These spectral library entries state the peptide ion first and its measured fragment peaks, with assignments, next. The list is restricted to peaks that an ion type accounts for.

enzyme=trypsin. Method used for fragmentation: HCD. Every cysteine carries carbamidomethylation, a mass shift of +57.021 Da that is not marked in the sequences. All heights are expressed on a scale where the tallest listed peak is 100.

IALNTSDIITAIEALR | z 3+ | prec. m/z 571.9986
1) (145.097 12) "int TA-CO"
2) (157.135 27) "a2"
3) (158.092 6) "y1-NH3"
4) (173.092 10) "int TA"
5) (175.119 22) "y1"
6) (185.129 35) "b2"
7) (187.144 13) "int IT-CO"
8) (215.139 10) "int IT"
9) (216.098 8) "int NT"
10) (228.136 9) "int LN"
11) (243.135 8) "int IE"
12) (288.202 12) "y2"
13) (298.210 6) "b3"
14) (299.172 6) "int ALN"
15) (301.186 5) "y5++"
16) (314.170 7) "int AIE"
17) (329.181 7) "int LNT"
18) (342.213 5) "y3-NH3"
19) (359.239 31) "y3"
20) (415.219 7) "int TAIE"
21) (470.275 6) "y4-H2O"
22) (471.260 7) "y4-NH3"
23) (488.284 68) "y4"
24) (496.279 11) "b5-NH3"
25) (601.369 66) "y5"
26) (672.405 54) "y6"
27) (697.346 13) "b7-H2O"
28) (698.347 16) "b7-NH3"
29) (715.358 35) "b7"
30) (773.451 100) "y7"
31) (811.428 22) "b8-NH3"
32) (828.454 10) "b8"
33) (886.537 15) "y8"
34) (1302.739 7) "y12"
Chance of being right: 99%